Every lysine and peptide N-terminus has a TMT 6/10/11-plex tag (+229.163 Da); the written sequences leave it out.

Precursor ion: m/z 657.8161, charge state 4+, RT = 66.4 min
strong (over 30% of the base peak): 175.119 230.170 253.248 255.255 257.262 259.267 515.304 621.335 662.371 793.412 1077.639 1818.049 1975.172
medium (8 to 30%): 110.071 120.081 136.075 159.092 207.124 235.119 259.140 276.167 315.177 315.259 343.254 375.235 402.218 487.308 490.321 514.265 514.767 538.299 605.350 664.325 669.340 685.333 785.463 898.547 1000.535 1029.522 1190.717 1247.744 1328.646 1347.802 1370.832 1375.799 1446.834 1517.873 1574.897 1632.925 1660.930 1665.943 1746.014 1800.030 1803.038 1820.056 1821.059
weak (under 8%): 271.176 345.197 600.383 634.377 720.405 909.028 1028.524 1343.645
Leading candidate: DGIFMPHWNMNANSVM[Oxidation]YVTR
Posterior probability: 0.55
Could also be: DGIFMPHWNM[Oxidation]NANSVMYVTR [0.40]
These differ only in where the modification sits.
From protein: Cupin type-1 domain-containing protein (KIW84_032049, A0A9D4XTC5)
Protein positions: 435-454
Protein's organism: Pisum sativum
Assignments for the leading candidate: 110.071 (imm H); 120.081 (imm F); 136.075 (imm Y); 159.092 (imm W); 175.119 (y1); 230.170 (tag ion); 259.140 (y2-17); 276.167 (y2); 345.197 (b1); 375.235 (y3); 402.218 (b2); 487.308 (a3); 514.265 (b7^2); 514.767 (b7^2 M+1); 515.304 (b3); 538.299 (y4); 621.335 (y5-64); 634.377 (a4); 662.371 (b4); 664.325 (b9^2); 685.333 (y5); 720.405 (y6-64); 793.412 (b5)

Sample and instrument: The sample was taken from Lathyrus oleraceus subsp. oleraceus. Proteins were proteolysed with trypsin. Instrument of acquisition: Q Exactive.